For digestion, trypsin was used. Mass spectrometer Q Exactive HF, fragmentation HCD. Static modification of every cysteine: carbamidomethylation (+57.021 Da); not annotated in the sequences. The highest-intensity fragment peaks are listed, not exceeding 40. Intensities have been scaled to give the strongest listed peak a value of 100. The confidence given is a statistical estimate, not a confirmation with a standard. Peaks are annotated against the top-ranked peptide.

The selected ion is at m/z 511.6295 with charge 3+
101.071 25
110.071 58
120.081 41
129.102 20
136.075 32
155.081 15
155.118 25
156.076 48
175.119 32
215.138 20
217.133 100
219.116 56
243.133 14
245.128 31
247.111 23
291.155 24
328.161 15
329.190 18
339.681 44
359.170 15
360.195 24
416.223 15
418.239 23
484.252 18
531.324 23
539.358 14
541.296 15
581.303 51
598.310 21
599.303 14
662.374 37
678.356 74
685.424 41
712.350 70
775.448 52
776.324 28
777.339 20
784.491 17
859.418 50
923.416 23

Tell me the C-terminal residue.
Histidine, symbol H.

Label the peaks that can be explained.
101.071 immonium Q, 110.071 immonium H, 156.076 y1, 291.155 y6^2+, 328.161 y3, 339.681 y7^2+, 484.252 y5, 539.358 b5-H2O, 581.303 y6, 678.356 y7, 685.424 b6, 784.491 b7

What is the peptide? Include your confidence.
KTLLTQVAPPGVTAH - 0.99

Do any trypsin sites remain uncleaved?
The number of missed sites is 1: after K1.